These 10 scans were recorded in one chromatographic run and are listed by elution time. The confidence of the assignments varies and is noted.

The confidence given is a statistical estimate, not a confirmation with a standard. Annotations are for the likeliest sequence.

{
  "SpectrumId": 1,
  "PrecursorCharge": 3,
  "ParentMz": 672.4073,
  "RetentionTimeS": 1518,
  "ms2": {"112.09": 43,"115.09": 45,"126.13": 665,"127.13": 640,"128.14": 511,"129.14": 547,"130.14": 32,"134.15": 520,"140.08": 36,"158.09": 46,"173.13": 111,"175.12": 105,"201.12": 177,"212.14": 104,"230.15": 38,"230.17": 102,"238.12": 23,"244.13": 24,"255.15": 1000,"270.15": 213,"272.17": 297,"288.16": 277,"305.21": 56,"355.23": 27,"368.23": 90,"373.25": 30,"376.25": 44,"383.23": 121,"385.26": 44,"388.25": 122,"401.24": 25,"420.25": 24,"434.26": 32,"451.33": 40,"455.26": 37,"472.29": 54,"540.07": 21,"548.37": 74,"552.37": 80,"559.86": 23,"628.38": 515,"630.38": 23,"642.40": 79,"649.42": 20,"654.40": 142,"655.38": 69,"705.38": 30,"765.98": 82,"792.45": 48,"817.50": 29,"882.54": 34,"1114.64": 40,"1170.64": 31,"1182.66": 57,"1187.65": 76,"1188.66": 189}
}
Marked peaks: no assignments
Suggested sequence: no reliable match

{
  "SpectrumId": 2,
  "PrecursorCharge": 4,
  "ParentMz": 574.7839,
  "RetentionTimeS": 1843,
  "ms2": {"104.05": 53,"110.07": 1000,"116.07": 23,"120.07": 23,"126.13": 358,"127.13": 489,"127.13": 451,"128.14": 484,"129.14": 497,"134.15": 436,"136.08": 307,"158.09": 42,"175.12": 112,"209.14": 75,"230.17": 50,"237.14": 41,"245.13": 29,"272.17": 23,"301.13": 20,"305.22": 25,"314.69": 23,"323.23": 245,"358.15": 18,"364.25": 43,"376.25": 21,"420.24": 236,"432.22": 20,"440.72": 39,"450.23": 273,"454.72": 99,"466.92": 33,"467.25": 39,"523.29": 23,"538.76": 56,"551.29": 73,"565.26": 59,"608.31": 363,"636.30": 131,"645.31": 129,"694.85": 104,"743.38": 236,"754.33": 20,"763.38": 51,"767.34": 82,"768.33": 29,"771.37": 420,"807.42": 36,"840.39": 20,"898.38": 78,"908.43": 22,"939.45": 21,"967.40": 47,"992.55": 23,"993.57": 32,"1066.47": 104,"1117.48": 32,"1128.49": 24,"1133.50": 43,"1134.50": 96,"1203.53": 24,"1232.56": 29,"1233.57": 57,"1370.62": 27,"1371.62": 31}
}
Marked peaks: no assignments
Suggested sequence: unidentified

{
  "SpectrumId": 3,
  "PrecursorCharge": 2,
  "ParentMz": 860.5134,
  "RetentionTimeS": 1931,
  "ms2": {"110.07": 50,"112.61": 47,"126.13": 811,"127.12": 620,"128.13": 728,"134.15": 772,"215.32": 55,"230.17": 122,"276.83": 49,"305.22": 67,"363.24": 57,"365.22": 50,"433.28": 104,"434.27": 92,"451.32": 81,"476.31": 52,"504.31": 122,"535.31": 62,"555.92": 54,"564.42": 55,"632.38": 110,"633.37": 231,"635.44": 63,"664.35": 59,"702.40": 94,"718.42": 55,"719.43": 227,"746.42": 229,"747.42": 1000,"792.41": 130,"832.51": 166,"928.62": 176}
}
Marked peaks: 747.42 (b6), 746.42 (y7)
Suggested sequence: LYLNRSLLTAISAQR with an M+1 precursor
ID confidence: weak

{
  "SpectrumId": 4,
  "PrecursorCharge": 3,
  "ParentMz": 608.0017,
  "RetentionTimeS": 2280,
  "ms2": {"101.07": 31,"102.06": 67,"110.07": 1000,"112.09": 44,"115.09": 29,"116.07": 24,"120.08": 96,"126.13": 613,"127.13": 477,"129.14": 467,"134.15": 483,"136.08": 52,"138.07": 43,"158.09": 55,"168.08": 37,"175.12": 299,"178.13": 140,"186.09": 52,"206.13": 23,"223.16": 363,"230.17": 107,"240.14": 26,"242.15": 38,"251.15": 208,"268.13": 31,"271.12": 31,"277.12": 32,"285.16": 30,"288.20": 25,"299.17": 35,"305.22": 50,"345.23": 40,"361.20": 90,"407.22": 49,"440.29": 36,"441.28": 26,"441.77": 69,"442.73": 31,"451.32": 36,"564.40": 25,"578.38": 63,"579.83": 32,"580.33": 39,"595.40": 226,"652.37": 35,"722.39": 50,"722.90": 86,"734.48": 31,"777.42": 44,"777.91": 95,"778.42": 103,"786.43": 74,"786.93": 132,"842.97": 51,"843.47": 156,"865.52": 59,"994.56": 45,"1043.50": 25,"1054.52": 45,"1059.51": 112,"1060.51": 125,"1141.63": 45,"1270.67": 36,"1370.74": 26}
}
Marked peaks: 110.07 (imm H), 223.16 (a2), 175.12 (y1), 595.40 (y5), 251.15 (b2), 786.93 (y13++ iso1), 778.42 (y13-NH3++ iso1), 120.08 (imm F), 777.91 (y13-NH3++), 361.20 (b3-H2O), 722.90 (y12++ iso1), 786.43 (y13++), 441.77 (y7++), 102.06 (imm E), 865.52 (y7-NH3), 158.09 (y1-NH3), 186.09 (internal QG), 842.97 (y14++), 722.39 (y12++), 994.56 (y8-NH3), 1141.63 (y9-NH3), 777.42 (y13-H2O++), 112.09 (imm R-NH3), 580.33 (y9++ iso1), 242.15 (internal LQ), 1270.67 (y10-NH3), 299.17 (internal LQG), 277.12 (internal EF), 579.83 (y9++), 101.07 (imm Q), 734.48 (y6-NH3), 285.16 (internal QGV), 288.20 (y2)
Suggested sequence: HLQGVEFEMRPPLLR
ID confidence: very strong
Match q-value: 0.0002
Protein: SH3 and multiple ankyrin repeat domains protein 1 (Shank1, D3YZU1)

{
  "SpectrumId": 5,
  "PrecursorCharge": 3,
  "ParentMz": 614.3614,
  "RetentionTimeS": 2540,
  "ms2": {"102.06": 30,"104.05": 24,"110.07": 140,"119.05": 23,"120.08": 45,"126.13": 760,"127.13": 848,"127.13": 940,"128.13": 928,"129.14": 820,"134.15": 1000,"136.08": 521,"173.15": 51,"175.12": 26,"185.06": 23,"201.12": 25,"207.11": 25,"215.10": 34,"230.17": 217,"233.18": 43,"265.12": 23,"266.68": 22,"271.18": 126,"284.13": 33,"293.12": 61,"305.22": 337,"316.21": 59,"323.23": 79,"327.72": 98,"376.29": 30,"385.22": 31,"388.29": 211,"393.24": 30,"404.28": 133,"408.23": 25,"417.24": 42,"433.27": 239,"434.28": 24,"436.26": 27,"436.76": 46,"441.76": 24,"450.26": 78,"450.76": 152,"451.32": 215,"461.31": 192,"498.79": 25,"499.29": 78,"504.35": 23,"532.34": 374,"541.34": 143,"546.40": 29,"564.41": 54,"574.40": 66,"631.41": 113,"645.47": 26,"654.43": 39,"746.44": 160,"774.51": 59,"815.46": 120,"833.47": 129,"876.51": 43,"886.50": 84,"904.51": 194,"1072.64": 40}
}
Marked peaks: no assignments
Suggested sequence: not identified

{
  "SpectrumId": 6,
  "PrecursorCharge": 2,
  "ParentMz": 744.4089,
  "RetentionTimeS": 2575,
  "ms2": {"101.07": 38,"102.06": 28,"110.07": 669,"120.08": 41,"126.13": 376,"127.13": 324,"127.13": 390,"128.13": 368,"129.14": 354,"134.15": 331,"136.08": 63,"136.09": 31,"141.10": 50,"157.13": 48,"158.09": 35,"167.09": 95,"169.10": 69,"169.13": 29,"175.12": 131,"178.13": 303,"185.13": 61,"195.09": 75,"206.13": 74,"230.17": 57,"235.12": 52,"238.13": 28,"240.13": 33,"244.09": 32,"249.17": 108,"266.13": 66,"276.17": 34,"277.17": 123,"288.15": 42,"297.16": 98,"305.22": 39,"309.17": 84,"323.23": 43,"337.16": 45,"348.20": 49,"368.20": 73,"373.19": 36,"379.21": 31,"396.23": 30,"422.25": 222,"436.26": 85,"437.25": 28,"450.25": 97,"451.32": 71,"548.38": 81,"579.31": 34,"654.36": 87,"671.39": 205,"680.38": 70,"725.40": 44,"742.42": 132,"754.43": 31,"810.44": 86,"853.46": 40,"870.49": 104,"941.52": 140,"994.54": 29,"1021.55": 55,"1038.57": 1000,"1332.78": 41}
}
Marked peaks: 1038.57 (y10), 110.07 (imm H), 422.25 (a5), 671.39 (y6), 941.52 (y9), 742.42 (y7), 175.12 (y1), 870.49 (y8), 297.16 (internal PAQ), 450.25 (b5), 654.36 (y6-NH3), 368.20 (internal PAQA), 266.13 (internal AGH), 185.13 (b2), 1021.55 (y10-NH3), 157.13 (a2), 337.16 (internal AAGH), 725.40 (y7-NH3), 853.46 (y8-NH3), 101.07 (imm Q), 373.19 (y3-NH3), 158.09 (y1-NH3), 276.17 (y2), 579.31 (y11-H2O++), 240.13 (internal APA), 396.23 (internal PAIN)
Suggested sequence: LAAGHPAQAPAINTR
ID confidence: very strong
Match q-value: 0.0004
Protein: Spectrin beta chain (Sptbn2, Q68FG2)

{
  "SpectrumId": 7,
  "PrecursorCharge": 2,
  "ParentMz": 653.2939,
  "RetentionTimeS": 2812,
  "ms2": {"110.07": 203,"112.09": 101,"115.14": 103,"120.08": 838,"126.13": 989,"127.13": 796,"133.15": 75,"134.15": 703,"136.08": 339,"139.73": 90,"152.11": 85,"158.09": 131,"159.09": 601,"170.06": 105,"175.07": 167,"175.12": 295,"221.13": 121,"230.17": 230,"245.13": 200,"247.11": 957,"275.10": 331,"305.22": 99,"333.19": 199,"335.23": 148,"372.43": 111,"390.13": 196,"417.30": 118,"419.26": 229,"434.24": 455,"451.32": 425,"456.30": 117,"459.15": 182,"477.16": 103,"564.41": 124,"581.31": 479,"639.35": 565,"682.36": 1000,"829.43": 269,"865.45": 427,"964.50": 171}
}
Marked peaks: 682.36 (y6), 247.11 (a2), 120.08 (imm F), 581.31 (y5), 434.24 (y4), 136.08 (imm Y), 275.10 (b2), 175.12 (y1), 829.43 (y7), 245.13 (y2-NH3), 333.19 (y3), 390.13 (b3), 459.15 (b4-H2O), 158.09 (y1-NH3), 477.16 (b4), 112.09 (imm R-NH3)
Suggested sequence: Q[-17.0265]YDSFTFTASR
ID confidence: moderate

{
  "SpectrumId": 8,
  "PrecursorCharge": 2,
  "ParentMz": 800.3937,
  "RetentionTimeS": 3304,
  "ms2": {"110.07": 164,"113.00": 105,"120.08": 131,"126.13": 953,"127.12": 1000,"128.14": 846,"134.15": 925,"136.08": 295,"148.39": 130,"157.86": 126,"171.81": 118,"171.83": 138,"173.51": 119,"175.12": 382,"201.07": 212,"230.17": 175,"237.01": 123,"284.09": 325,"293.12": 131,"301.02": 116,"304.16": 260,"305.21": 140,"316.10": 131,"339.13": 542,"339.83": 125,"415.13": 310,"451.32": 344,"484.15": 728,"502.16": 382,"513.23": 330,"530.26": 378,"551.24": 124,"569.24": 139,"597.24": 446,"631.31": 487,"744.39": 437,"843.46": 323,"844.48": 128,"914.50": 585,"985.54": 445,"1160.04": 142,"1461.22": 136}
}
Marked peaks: 484.15 (b5-H2O), 914.50 (y8), 631.31 (y5), 597.24 (b6-H2O), 985.54 (y9), 744.39 (y6), 502.16 (b5), 175.12 (y1), 530.26 (y4), 513.23 (y4-NH3), 284.09 (b3), 843.46 (y7), 415.13 (b4), 304.16 (y2)
Suggested sequence: Q[-17.0265]GDMSLAAVLTPEER
ID confidence: moderate

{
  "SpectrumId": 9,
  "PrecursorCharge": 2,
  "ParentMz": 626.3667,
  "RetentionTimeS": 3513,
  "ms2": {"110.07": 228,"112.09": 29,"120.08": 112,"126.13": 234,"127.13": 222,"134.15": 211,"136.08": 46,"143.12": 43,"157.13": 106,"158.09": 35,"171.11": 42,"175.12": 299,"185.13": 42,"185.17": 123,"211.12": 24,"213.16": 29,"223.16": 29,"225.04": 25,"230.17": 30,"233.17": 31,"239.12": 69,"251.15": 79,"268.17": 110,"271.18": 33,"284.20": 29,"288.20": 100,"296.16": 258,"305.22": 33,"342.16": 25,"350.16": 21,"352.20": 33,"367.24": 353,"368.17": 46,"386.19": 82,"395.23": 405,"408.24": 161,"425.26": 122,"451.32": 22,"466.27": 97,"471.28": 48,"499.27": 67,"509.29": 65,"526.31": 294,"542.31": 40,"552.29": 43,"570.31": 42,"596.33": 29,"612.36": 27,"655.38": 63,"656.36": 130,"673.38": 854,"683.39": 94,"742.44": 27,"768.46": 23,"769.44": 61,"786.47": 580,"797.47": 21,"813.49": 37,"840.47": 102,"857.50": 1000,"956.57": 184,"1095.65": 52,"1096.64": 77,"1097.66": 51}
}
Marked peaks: 857.50 (y7), 673.38 (y5), 786.47 (y6), 395.23 (b4), 367.24 (a4), 175.12 (y1), 526.31 (y4), 296.16 (b3), 110.07 (imm H), 956.57 (y8), 408.24 (y3-NH3), 656.36 (y5-NH3), 185.17 (internal LV-CO), 425.26 (y3), 120.08 (imm F), 268.17 (a3), 157.13 (internal AL-CO), 840.47 (y7-NH3), 288.20 (y2), 466.27 (b5), 386.19 (internal FTH), 251.15 (internal HL), 239.12 (internal TH), 499.27 (internal IFTH), 509.29 (y4-NH3), 655.38 (y5-H2O), 769.44 (y6-NH3), 368.17 (internal FTH-H2O), 143.12 (internal VA-CO), 185.13 (internal AL), 171.11 (internal VA), 158.09 (y1-NH3), 271.18 (y2-NH3), 352.20 (internal THL), 112.09 (imm R-NH3), 213.16 (internal LV), 223.16 (internal HL-CO), 284.20 (internal ALV), 211.12 (internal TH-CO), 768.46 (y6-H2O)
Suggested sequence: Q[-17.0265]ALVAIFTHLR
ID confidence: moderate

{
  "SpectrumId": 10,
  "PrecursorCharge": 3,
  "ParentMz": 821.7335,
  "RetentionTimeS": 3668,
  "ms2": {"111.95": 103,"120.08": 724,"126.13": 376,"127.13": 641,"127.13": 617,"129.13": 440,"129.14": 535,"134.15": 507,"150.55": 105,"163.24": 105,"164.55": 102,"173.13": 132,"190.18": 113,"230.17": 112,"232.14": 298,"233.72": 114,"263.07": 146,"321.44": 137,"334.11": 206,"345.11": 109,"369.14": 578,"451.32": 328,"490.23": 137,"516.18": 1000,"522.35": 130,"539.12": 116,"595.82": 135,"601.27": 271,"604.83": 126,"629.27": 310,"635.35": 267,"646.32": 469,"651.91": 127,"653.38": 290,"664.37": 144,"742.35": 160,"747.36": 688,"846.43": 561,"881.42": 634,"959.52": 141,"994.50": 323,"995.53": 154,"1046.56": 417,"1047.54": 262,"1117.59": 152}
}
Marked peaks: 516.18 (b5), 120.08 (imm F), 747.36 (y7), 369.14 (b4), 846.43 (y8), 646.32 (y6), 1046.56 (y10), 629.27 (b6), 232.14 (y2), 601.27 (a6), 334.11 (internal ADM[+15.9949]), 742.35 (b7), 1117.59 (y11), 263.07 (internal DM[+15.9949]), 959.52 (y9), 490.23 (y4), 345.11 (internal DDN)
Suggested sequence: Q[-17.0265]AADM[+15.9949]ILLDDNFASIVTGVEEGR
ID confidence: weak
Alternatives: QAADM[+15.9949]ILLDDN[-17.0265]FASIVTGVEEGR, very weak
The peaks do not settle the modification site.

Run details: Organism of origin: Mus musculus. Medial prefrontal cortex lysed in SDS buffer with protease inhibitors, reduced with DTT, alkylated with iodoacetamide, acetone precipitated, digested, TMT labelled; LC-MS/MS on Orbitrap Fusion Lumos. The sample: material: medial prefrontal cortex. For digestion, trypsin was used. The instrument in this experiment was Orbitrap Fusion Lumos.